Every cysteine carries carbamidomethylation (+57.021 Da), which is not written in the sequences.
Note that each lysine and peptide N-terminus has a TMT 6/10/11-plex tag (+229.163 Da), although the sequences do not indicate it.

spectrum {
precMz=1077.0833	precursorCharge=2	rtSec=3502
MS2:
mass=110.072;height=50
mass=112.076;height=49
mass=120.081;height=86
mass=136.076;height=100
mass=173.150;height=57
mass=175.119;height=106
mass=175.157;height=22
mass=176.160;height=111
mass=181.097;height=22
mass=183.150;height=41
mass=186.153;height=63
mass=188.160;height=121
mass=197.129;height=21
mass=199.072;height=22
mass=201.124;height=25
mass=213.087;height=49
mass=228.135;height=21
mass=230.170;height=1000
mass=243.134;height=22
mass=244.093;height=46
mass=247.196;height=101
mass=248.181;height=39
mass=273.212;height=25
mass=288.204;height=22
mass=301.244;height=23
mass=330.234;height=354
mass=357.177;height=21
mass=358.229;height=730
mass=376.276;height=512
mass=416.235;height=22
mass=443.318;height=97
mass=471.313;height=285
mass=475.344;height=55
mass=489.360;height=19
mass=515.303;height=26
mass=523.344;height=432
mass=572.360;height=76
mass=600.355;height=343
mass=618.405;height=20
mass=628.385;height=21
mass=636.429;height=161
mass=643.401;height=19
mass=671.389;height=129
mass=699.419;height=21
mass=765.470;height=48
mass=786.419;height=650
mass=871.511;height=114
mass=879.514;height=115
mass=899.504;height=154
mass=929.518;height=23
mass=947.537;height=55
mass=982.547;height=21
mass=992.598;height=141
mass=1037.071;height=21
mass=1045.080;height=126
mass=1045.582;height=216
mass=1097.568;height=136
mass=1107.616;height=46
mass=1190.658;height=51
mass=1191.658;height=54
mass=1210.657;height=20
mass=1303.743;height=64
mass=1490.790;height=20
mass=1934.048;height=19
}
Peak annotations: 376.276 -> y(1), 523.344 -> y(2), 636.429 -> y(3), 765.470 -> y(4), 879.514 -> y(5), 992.598 -> y(6), 1107.616 -> y(7), 358.229 -> b(1), 471.313 -> b(2), 600.355 -> b(3), 671.389 -> b(4), 786.419 -> b(5), 899.504 -> b(6), 1190.658 -> y(8)-CH4SO, 1303.743 -> y(9)-CH4SO, 982.547 -> b(7)-CH4SO, 1097.568 -> b(8)-CH4SO, 1210.657 -> b(9)-CH4SO, 330.234 -> a(1), 443.318 -> a(2), 572.360 -> a(3), 643.401 -> a(4), 871.511 -> a(6), 1045.080 -> precursor-CH4SO++, 228.135 -> int. IN, 243.134 -> int. LE, 244.093 -> int. NE, 357.177 -> int. INE, 120.081 -> F immonium, 230.170 -> whole tag, 1045.582 -> precursor-CH4SO++ 13C, 1191.658 -> y(8)-CH4SO 13C
Putative peptide: QLEADIM[Oxidation]DINEIFK (confidence 0.99)
Protein: Syntaxin-7 (Stx7, O70439)
Position in protein: 177-190
Precursor neutral mass: 2152.152 Da
Stretches of unproven order: none

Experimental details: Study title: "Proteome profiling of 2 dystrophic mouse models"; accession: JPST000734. Species sampled: Mus musculus. Recorded for this sample: strain: C57BL/6 background; material: tibialis anterior muscle; health: mixed: healthy and Duchenne muscular dystrophy models; time: 80 weeks of age; multiplexed genotypes: wild type, mdx, mdx52 (3 mice each); fraction: IEF fraction 14. Peptides were produced with trypsin as the protease. Acquisition: HCD on Q Exactive.